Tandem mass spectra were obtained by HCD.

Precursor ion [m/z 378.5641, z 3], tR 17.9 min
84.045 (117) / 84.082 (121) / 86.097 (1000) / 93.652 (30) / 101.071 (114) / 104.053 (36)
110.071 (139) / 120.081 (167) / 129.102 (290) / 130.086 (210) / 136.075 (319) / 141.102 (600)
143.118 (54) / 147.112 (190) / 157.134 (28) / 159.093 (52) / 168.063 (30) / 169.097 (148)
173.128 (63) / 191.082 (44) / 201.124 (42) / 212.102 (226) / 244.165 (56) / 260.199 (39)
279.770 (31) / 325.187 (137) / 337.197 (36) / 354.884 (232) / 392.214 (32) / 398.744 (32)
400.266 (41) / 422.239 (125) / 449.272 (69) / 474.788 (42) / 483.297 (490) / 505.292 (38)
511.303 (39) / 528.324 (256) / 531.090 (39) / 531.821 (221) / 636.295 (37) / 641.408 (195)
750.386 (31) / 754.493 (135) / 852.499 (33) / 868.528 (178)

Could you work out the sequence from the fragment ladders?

Converting the precursor at m/z 378.5641 (3+) to neutral mass gives 1132.670 Da.

The y ladder begins at 19.018 (water plus a proton) and is read from the C-terminus:
y1 147.112: +128.094 = K
y2 244.165: +97.053 = P
y3 400.266: +156.101 = R
y4 528.324: +128.058 = Q
y5 641.408: +113.084 = L/I
y6 754.493: +113.085 = L/I
y7 868.528: +114.035 = N
Subtracting the last y ion from MH+: 265.15 = possibly H + K

Putting the steps together: [265.15]NLLQRPK. This is not a full sequence. Read L as L or I.

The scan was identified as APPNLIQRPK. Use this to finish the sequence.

Gap 265.15 -> APP (265.143)
Whole peptide: calculated 1132.672 Da, measured 1132.670.

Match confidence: very strong, 99%
Peaks accounted for:
| m/z | ion |
|---|---|
| 147.112 | y1 |
| 244.165 | y2 |
| 400.266 | y3 |
| 528.324 | y4 |
| 641.408 | y5 |
| 754.493 | y6 |
| 868.528 | y7 |
| 483.297 | y8^2+ |
| 531.821 | y9^2+ |
| 354.884 | y9^3+ |
| 169.097 | b2 |
| 129.102 | y1-18 |
| 130.086 | y1-17 |
| 511.303 | y4-17 |
| 474.788 | y8-17^2+ |
| 141.102 | a2 |
| 212.102 | internal-PN |
| 325.187 | internal-PNL |
| 422.239 | internal-PPNL |
| 84.045 | Q-17 immonium |
| 84.082 | K-17 immonium |
| 86.097 | L/I immonium |
| 101.071 | Q immonium |